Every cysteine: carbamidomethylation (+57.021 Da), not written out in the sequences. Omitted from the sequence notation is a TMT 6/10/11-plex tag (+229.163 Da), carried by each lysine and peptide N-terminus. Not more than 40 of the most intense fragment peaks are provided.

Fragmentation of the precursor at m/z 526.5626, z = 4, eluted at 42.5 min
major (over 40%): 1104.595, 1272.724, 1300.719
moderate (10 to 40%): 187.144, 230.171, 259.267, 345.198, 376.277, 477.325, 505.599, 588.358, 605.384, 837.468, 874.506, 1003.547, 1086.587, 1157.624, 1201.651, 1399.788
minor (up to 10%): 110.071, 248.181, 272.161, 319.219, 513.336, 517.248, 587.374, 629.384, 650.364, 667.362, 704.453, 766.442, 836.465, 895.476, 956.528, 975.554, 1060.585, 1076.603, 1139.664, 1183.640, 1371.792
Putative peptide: N[Deamidated]GDKETPVVVQTK
Reliability: 0.99
Molecular formula: C84[13C]12H162N19[15N]3O29
Theoretical neutral mass: 2102.2192 Da
Bond coverage: 11 of 12
Source protein: Stage III sporulation protein AG (spoIIIAG, P49784)
Protein's organism: Bacillus subtilis
Residues whose order the peaks leave open: G2-D3
Peak identities:
y1: 376.277
y2: 477.325
y3: 605.384
y4: 704.453
b1: 345.198
b3: 517.248
b4: 874.506
b5: 1003.547
b6: 1104.595
b7: 1201.651
b8: 1300.719
b9: 1399.788
y3-H2O: 587.374
y3-NH3: 588.358
b6-H2O: 1086.587
b7-H2O: 1183.640
a5: 975.554
a6: 1076.603
a8: 1272.724
a9: 1371.792
intact tag: 230.171

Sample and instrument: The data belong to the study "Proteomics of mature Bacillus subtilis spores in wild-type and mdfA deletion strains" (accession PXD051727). The sample comes from Bacillus subtilis PY79. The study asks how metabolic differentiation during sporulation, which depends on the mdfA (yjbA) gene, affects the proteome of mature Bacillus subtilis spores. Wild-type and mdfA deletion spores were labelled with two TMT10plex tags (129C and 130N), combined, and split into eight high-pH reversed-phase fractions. Recorded for this sample: strain: PY79; material: mature spores; extract: high pH reversed-phase peptide fraction; fraction: 3. Proteins were subjected to digestion with trypsin. Recorded on Orbitrap Fusion.